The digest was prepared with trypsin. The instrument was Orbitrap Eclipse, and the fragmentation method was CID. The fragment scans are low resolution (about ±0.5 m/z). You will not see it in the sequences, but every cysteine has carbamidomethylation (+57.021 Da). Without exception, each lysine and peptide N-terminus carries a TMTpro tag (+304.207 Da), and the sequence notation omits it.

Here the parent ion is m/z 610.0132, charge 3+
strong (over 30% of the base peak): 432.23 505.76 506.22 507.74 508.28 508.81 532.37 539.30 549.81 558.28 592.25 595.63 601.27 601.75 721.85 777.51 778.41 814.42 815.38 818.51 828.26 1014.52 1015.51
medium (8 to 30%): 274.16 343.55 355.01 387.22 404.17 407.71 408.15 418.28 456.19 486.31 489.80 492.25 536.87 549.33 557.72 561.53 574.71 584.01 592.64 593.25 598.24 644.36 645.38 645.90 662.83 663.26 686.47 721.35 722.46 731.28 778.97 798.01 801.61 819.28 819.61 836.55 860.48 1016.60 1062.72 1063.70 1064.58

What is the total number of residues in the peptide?
Number of residues: 14.

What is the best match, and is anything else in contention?
- SFFQPVSSSAVLVR (99%)

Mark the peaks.
y2 (274.16), y3 (387.22), y4 (486.31), y10++ (508.28), b2 (539.30), b7++ (549.33), b8-H2O++ (584.01), y6 (644.36), y12++ (645.38), b3 (686.47), b11++ (721.85), y7 (731.28), b12++ (778.41), b4 (814.42), y8 (818.51), y10 (1014.52)

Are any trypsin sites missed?
None.

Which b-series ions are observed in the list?
b2, b3, b4, b7, b11 and b12.

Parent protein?
Desferrioxamine E biosynthesis protein DesA, Siderophore biosynthesis L-2,4-diaminobutyrate decarboxylase (KY5_2921, A0A291Q8B0), residues 294 to 307.